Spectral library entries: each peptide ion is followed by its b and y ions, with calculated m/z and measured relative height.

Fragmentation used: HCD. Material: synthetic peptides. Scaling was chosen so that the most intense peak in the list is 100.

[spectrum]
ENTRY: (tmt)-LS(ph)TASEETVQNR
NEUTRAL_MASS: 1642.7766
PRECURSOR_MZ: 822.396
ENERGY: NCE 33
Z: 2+
               m/z Relative intensity                Ion
          175.1190               51.0                 y1
          289.1619               14.0                 y2
          343.2543              100.0                 b1
          417.2205               24.0                 y3
          510.2526               18.0                 b2
          516.2889               17.0                 y4
          611.3003                5.0                 b3
          617.3365               53.0                 y5
          682.3374               13.0                 b4
          746.3792               37.0                 y6
          769.3694                4.0                 b5
          875.4218               13.0                 y7
          898.4120                6.0                 b6
          962.4537               28.0                 y8
         1027.4546                7.0                 b7
         1033.4908               23.0                 y9
         1134.5386               43.0                y10
         1227.5707                2.0                 b9
         1301.5369                3.0                y11
         1355.6293                3.0                b10
         1469.6722                1.0                b11

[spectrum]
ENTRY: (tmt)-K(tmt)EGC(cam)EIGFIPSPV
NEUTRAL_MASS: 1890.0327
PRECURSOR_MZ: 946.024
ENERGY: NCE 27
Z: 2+
               m/z Relative intensity                Ion
          215.1390               55.0                 y2
          302.1711                5.0                 y3
          399.2238               41.0                 y4
          512.3079                5.0                 y5
          587.4281                1.0                 b1
          588.3284                4.0              b6^2+
          616.8391                8.0              b7^2+
          690.3733               53.0              b8^2+
          716.4707                1.0                 b2
          746.9153              100.0              b9^2+
          795.4417                3.0             b10^2+
          838.9578               20.0             b11^2+
         1062.5654                1.0                 b5
         1175.6494                2.0                 b6
         1232.6709                1.0                 b7
         1379.7394                6.0                 b8
         1492.8234               15.0                 b9

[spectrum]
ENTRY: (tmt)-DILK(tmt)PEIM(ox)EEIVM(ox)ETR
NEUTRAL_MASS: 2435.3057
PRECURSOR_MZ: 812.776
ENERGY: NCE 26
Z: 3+
               m/z Relative intensity                Ion
          175.1190               15.0                 y1
          276.1666               66.0                 y2
          345.1971               23.0                 b1
          458.2812                9.0                 b2
          464.8152              100.0              b4^2+
          571.3653                7.0                 b3
          577.8629               70.0              b6^2+
          634.4049               20.0              b7^2+
          707.9226               14.0              b8^2+
          754.8522                8.0             y12^2+
          764.3971               18.0                 y6
          772.4439               20.0              b9^2+
          836.9652               35.0             b10^2+
          893.5073               25.0             b11^2+
          928.6232               14.0                 b4
          943.0414               28.0             b12^2+
          990.0232               10.0             y14^2+
         1016.5591                9.0             b13^2+
         1046.5652               18.0             y15^2+
         1081.0804               40.0             b14^2+
         1131.6042                9.0             b15^2+
         1282.6018               14.0                y10
         1508.6971               15.0                y12

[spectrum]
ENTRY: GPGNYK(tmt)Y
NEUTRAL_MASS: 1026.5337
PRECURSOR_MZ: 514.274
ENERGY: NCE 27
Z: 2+
               m/z Relative intensity                Ion
          155.0815               24.0                 b2
          182.0812               31.0                 y1
          212.1030               12.0                 b3
          326.1459               21.0                 b4
          423.7372               17.0              b6^2+
          485.7634               36.0              y6^2+
          489.2092                8.0                 b5
          539.3391              100.0                 y2
          702.4024               68.0                 y3
          816.4453               20.0                 y4
          873.4668               64.0                 y5